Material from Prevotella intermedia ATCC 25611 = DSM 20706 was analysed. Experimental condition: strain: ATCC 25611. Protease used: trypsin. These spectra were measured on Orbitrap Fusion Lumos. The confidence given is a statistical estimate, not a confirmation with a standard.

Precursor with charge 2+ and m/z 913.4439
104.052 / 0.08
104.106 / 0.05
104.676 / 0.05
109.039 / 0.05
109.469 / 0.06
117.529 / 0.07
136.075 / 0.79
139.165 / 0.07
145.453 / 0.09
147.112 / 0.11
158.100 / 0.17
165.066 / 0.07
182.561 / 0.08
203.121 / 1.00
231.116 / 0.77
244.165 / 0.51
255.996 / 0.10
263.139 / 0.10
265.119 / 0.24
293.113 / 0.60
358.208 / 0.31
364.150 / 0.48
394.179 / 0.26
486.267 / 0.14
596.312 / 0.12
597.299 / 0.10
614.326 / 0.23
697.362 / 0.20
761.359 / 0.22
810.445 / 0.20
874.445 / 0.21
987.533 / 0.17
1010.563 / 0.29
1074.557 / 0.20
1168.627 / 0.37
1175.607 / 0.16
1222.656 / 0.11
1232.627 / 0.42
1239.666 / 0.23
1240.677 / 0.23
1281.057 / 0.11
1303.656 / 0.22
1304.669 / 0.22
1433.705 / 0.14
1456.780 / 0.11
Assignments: Imm-M 104.052 | Imm-Y 136.075 | y1 147.112 | a2 203.121 | b2 231.116 | y2 244.165 | int. VY 263.139 | int. YE-CO 265.119 | int. YE 293.113 | y3 358.208 | int. YEA 364.150 | b3 394.179 | y4 486.267 | y5-NH3 597.299 | y5 614.326 | y6-CH4SO 697.362 | y6 761.359 | y7-CH4SO 810.445 | y7 874.445 | y8 987.533 | y9-CH4SO 1010.563 | y9 1074.557 | y11-CH4SO 1168.627 | y10 1175.607 | y11 1232.627 | y12-CH4SO 1239.666 | y12-CH4SO 13C 1240.677 | y12 1303.656 | y12 13C 1304.669
Proposed peptide: MVYEAGTSLLM(ox)QQNPK 99%
Mods: oxidation on M11 | Formula: C78H128N20O26S2 | Calculated monoisotopic mass: 1824.8750 Da | Matched intensity: 86% | Cleavages seen: 14 of 15 | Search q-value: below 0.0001